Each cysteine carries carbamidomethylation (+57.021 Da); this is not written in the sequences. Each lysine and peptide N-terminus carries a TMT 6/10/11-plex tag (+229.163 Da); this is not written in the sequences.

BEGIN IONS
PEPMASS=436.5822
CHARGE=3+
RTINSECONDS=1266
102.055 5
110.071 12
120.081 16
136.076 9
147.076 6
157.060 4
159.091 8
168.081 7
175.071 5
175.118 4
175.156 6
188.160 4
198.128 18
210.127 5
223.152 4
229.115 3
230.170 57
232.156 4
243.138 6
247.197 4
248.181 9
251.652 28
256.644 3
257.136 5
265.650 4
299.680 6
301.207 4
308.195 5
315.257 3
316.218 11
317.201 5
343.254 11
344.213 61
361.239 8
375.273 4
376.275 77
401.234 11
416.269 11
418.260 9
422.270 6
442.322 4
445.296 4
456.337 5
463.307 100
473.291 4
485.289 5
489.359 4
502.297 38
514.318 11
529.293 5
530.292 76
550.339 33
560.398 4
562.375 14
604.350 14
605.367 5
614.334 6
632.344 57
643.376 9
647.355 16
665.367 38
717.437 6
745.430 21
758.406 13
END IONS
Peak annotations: y1 (376.275), y2 (463.307), y2^2 (232.156), y3 (550.339), y4 (665.367), b1 (344.213), b2 (530.292), b3 (643.376), b4 (758.406), y2-H2O (445.296), y2-H2O^2 (223.152), y4-H2O (647.355), a1 (316.218), a2 (502.297), int. SS-CO (147.076), int. SS-H2O (157.060), int. SS (175.071), imm. W (159.091), cleaved tag (230.170)
Best candidate: NWLDSSK
Match confidence: 99%
Other possibilities: -
Modifications: only the fixed ones
Molecular formula: C53[13C]8H96N12[15N]2O17
Calculated mass: 1306.7287 Da
Matched intensity: 59%
Protein: Erythrocyte membrane protein band 4.1 like 2 (EPB41L2, A0A8V0XPT4)
Measured neutral mass: 1306.725 Da
Residues whose order the peaks leave open: none

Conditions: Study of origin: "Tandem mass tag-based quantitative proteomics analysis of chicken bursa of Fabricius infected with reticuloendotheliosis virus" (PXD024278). Material from Gallus gallus was analysed. Sample details: strain: specific-pathogen-free chicken; material: bursa of Fabricius; fraction: 5. Proteins were digested with trypsin. Instrument: Q Exactive Plus, HCD.